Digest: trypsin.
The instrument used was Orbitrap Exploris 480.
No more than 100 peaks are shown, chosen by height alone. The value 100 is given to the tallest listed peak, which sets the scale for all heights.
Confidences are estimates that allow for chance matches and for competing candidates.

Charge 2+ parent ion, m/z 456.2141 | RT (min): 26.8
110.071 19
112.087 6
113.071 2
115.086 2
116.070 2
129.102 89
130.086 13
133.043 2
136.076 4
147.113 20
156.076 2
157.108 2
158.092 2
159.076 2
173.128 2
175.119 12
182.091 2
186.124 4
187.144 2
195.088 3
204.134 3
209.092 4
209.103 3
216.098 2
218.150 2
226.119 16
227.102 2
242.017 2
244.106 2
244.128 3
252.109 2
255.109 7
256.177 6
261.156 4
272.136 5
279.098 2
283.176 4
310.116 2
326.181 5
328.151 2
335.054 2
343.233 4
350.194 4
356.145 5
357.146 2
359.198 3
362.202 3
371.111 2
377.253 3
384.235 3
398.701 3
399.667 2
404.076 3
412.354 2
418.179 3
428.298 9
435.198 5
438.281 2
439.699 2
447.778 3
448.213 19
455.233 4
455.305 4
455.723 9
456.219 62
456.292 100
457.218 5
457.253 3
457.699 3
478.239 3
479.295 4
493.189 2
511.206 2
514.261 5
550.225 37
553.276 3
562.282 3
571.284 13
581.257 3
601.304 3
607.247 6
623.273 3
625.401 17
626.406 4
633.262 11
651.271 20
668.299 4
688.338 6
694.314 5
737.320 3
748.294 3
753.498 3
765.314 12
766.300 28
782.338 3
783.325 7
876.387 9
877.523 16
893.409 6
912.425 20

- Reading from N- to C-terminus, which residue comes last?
  That is lysine (K).

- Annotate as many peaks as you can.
  147.11 (y1 +K), 261.16 (y2 +N), 362.20 (y3 +T), 398.70 (y6^2 +RYD), 272.14 (b2 +DR), 435.20 (b3 +Y), 550.23 (b4 +D), 651.27 (b5 +T), 765.31 (b6 +N), 129.10 (y1-H2O), 130.09 (y1-NH3), 244.13 (y2-NH3), 255.11 (b2-NH3), 633.26 (b5-H2O), 748.29 (b6-NH3), 623.27 (a5), 737.32 (a6), 112.09 (immonium R-NH3), 136.08 (immonium Y)

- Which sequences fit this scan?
  1. DRYDTNK | 99%

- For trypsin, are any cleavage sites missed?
  Missed cleavages: 1; C-terminal to R2.

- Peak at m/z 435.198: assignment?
  m/z: 435.198 | Ion: b3 | Description: the first 3 residues (DRY), charge 1+